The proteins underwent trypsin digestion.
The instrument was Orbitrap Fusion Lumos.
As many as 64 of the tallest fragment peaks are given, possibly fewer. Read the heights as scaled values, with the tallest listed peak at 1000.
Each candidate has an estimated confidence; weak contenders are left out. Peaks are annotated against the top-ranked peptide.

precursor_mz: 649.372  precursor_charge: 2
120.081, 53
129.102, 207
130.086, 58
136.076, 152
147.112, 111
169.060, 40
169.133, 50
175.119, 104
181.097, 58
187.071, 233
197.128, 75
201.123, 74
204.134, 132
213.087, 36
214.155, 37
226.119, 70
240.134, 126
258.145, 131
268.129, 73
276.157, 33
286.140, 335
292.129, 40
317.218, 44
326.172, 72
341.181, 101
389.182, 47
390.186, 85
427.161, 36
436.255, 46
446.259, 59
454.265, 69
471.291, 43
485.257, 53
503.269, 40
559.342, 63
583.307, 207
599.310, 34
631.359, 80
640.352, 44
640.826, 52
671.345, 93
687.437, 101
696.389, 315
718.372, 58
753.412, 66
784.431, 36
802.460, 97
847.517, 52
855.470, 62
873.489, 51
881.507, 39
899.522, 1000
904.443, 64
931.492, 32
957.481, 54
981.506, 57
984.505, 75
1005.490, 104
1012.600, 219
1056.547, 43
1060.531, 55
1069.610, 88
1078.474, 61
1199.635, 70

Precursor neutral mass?
1296.729 Da, obtained as 2 × (m/z − 1.00728).

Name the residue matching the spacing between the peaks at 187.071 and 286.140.
A difference of 99.069 is observed; it matches valine (V), residue mass 99.068.

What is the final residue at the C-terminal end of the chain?
Lysine [K].

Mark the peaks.
y1-H2O (129.102), y1-NH3 (130.086), y1 (147.112), b2-H2O (169.060), b2 (187.071), y2 (204.134), internal PD (213.087), a3 (258.145), b3-H2O (268.129), b3 (286.140), y3 (317.218), internal LPD (326.172), internal PDK (341.181), y4 (446.259), internal LPDK (454.265), y5 (559.342), internal PDKLE (583.307), y6 (687.437), internal PDKLEI (696.389), y7 (802.460), y8-H2O (881.507), y8 (899.522), y9 (1012.600)

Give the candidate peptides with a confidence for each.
{"EGVLPDKLEIGK": "99%"}

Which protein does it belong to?
Uncharacterized protein (g.18179, A0A1B6FYU9, Cuerna arida), residues 116 to 127.

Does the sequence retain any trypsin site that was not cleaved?
Cleavage did not occur after K7; the total is 1.

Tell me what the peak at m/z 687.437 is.
The peak at m/z 687.437 is assigned to y6, which represents the last 6 residues (KLEIGK), charge 1+.